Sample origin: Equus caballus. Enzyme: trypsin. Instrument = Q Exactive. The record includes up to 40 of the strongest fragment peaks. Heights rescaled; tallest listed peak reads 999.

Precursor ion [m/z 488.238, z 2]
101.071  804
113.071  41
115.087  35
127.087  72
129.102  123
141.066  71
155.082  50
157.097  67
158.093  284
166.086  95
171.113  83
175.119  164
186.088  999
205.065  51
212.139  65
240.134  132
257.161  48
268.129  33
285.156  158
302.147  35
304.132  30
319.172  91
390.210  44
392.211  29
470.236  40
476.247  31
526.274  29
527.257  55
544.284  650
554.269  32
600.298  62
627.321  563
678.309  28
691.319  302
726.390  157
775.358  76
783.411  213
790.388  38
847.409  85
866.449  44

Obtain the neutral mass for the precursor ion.
974.461 Da; that is (m/z − 1.00728) times 2.

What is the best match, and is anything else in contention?
[+57.0215]-AGVM[+15.9949]GPAGSR [0.90]

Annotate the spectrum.
y1 +R at 175.12, y3 +GS at 319.17, y4 +A at 390.21, y6 +GP at 544.28, y7 +M[+15.9949] at 691.32, y8 +V at 790.39, y9 +G at 847.41, b2 +[+57.0215]-AG at 186.09, b3 +V at 285.16, y3-NH3 at 302.15, y5-NH3 at 470.24, y6-H2O at 526.27, y6-NH3 at 527.26, y7-CH4SO at 627.32, y8-CH4SO at 726.39, y9-CH4SO at 783.41, a1 at 101.07, a2 at 158.09, a3 at 257.16, GP-CO internal at 127.09, GV-CO internal at 129.10, GP internal at 155.08, GV internal at 157.10, M[+15.9949]G internal at 205.07, GVM[+15.9949] internal at 304.13

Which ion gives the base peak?
You are looking at b2 at m/z 186.088, which corresponds to the first 2 residues (AG), charge 1+.